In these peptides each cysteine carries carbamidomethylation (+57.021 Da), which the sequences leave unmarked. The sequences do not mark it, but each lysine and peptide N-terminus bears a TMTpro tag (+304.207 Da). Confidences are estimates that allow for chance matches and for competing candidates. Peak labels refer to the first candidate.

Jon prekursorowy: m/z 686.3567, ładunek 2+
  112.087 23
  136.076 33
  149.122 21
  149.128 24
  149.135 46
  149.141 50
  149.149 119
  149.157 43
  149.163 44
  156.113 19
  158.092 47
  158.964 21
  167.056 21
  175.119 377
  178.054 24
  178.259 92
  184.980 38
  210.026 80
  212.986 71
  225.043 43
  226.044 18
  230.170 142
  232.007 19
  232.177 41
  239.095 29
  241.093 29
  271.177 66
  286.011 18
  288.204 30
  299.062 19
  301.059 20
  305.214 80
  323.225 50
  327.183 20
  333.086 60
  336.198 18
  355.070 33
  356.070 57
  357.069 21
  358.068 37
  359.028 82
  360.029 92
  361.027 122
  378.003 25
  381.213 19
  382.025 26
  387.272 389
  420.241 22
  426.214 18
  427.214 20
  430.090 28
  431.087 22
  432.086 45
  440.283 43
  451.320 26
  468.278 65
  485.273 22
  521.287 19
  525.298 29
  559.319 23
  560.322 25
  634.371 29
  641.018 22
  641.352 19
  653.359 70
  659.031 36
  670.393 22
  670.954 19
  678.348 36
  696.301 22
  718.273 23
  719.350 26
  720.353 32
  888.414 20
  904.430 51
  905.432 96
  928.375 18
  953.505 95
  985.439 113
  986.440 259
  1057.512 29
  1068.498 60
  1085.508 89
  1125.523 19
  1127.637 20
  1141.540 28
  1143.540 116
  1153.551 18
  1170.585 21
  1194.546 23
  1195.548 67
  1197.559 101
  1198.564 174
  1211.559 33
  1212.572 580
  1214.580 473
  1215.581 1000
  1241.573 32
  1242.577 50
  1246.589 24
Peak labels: 175.119: y1+ +R; 288.204: y2+ +L; 387.272: y3+ +V; 559.319: y5+ +GD; 719.350: y6+ +C; 904.430: y8+ +GQ; 468.278: b1+ +Y; 525.298: b2+ +G; 653.359: b3+ +Q; 985.439: b6+ +CGD; 158.092: y1-NH3+; 271.177: y2-NH3+; 485.273: y4-NH3+; 440.283: a1+; 112.087: imm R-NH3; 136.076: imm Y; 305.214: whole tag
Top candidate: YGQCGDVLR [0.99]
PTMs: only the fixed ones; Chemical formula: C52[13C]7H95N15[15N]2O18S; Calculated mass: 1370.6937 Da; Error: +3.7 ppm; Bond coverage: 7 of 8; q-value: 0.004; Neutral mass: 1370.699 Da

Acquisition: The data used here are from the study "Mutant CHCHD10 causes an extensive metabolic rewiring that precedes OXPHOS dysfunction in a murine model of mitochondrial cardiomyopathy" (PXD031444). Sample from Mus musculus. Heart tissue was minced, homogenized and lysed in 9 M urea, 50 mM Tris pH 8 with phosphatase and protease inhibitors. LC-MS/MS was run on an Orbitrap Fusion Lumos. Sample details: material: heart. Enzyme used for proteolysis: trypsin. Which instrument and fragmentation? Orbitrap Fusion Lumos and HCD.